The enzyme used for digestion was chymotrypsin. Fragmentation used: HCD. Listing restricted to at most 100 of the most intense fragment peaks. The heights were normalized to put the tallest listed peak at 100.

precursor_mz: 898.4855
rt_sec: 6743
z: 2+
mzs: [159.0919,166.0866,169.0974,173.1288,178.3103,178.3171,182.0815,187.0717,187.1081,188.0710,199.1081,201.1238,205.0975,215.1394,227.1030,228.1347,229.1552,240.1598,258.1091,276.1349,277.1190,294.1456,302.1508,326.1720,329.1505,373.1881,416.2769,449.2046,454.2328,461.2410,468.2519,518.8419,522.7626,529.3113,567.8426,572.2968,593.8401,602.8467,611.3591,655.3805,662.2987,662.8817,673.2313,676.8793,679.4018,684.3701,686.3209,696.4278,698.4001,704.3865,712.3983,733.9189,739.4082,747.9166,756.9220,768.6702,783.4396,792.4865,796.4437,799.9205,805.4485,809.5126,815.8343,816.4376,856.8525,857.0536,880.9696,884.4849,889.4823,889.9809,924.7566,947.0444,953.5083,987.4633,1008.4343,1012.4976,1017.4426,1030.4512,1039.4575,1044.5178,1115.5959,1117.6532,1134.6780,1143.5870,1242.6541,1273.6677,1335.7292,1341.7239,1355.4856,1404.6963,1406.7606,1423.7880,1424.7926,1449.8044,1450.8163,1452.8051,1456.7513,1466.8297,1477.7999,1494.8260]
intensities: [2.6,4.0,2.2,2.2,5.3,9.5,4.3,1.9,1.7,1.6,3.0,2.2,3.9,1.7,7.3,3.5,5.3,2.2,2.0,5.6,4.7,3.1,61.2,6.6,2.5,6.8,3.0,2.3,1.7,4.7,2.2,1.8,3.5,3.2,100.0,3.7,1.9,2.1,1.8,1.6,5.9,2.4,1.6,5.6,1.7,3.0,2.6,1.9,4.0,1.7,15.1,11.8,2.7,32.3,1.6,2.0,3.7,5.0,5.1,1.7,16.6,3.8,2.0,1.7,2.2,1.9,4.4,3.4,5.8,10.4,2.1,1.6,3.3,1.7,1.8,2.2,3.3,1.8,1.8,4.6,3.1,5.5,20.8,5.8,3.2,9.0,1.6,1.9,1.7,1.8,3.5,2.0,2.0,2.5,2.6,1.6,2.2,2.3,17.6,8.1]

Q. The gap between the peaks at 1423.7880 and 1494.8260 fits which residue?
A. The residue mass of alanine (A) is 71.0371, which matches the gap of 71.0380.

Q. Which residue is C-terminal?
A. Tryptophan [W].

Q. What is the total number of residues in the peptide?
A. 16 residues.

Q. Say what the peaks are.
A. 567.8426 is b10^2+, 302.1508 is y2, 747.9166 is b14^2+, 1134.6780 is b10, 1477.7999 is b14-NH3, 712.3983 is b13^2+, 889.9809 is parent-NH3^2+, 1494.8260 is b14, 373.1881 is y3, 326.1720 is int PLD, 662.2987 is y6, 889.4823 is parent-H2O^2+, 676.8793 is b12^2+, 1117.6532 is b10-NH3, 796.4437 is b15^2+, 792.4865 is b7-NH3, 205.0975 is y1, 809.5126 is b7, 228.1347 is int IN, 1406.7606 is b13-NH3, 739.4082 is b14-NH3^2+, 159.0919 is imm W, 1466.8297 is a14, 169.0974 is int AP, 602.8467 is b11-NH3^2+, 1424.7926 is b13 13C, 1423.7880 is b13, 696.4278 is b6, 611.3591 is b11^2+, 987.4633 is y9, 679.4018 is b6-NH3, 1335.7292 is b12-NH3

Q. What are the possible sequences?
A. GRRVINLPLDSMAAPW
Conf.: very strong

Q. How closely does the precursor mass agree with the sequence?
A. The error is +0.1 ppm relative to the theoretical m/z of 898.4854.

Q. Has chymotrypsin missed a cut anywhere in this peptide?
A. Cleavage did not occur after L9; the total is 1.

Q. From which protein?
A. N-acetylmuramoyl-L-alanine amidase (PGLYRP2, Q96PD5), residues 134 to 149.

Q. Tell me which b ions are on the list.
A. b6, b7, b10, b11, b12, b13, b14 and b15.